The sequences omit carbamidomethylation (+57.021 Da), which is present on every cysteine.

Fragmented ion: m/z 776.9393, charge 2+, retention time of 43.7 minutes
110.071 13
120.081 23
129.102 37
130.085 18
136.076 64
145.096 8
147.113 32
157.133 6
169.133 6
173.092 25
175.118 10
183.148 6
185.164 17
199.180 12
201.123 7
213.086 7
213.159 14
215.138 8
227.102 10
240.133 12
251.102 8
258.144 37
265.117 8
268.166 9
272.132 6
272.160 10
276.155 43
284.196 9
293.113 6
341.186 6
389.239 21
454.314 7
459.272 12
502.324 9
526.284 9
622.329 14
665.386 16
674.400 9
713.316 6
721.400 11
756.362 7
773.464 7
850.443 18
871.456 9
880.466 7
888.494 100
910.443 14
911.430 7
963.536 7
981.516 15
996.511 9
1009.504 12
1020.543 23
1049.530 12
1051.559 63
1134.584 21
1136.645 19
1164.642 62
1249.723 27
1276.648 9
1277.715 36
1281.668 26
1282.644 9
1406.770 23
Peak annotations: b8 = 888.494 | imm(Y) = 136.076 | b9 = 1051.559 | b10 = 1164.642 | y2 = 276.155 | y2-18 = 258.144 | y1-18 = 129.102 | b11 = 1277.715 | y1 = 147.113 | a11 = 1249.723 | b12 = 1406.770 | y3 = 389.239 | a10 = 1136.645 | y1-17 = 130.085 | y5 = 665.386 | b6 = 674.400 | b9^2 = 526.284 | y4 = 502.324 | b4 = 454.314 | b7 = 773.464
First choice: RIALYGVDYLIEK (prob. 0.99)
Modifications: none | Precursor error: -1.3 ppm | Share of listed intensity explained: 57% | Bond coverage: 8 of 12 | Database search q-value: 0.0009 | Taxon: Pseudoramibacter alactolyticus

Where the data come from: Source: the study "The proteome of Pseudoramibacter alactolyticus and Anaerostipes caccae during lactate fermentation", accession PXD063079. Species in the dataset: Anaerostipes caccae and Pseudoramibacter alactolyticus. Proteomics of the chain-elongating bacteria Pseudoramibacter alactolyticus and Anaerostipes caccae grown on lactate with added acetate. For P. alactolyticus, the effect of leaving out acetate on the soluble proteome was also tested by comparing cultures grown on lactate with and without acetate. Proteins were proteolysed with trypsin. Spectra were acquired by HCD fragmentation; the instrument was Q Exactive.